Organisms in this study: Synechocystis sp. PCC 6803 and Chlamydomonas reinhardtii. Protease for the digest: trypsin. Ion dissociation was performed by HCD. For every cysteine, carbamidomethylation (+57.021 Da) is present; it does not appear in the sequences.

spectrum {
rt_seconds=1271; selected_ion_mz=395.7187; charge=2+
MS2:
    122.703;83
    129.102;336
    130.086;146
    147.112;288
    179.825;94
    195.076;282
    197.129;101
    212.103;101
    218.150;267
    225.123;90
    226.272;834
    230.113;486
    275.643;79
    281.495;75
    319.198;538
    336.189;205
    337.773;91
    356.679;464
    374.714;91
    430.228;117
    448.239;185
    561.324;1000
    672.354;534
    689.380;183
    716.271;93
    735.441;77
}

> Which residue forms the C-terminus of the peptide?
Lysine [K].

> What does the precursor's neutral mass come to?
In daltons, 789.423, from (m/z − 1.00728) × 2.

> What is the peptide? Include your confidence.
TQLETAK
Chance of being right: 99%

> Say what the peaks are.
129.10,y1-H2O
130.09,y1-NH3
147.11,y1
212.10,b2-H2O
218.15,y2
230.11,b2
319.20,y3
336.19,y6-H2O^2+
430.23,y4-H2O
448.24,y4
561.32,y5
672.35,y6-NH3
689.38,y6

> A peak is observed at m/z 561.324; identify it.
The peak at m/z 561.324 belongs to y5, i.e. the last 5 residues (LETAK), charge 1+.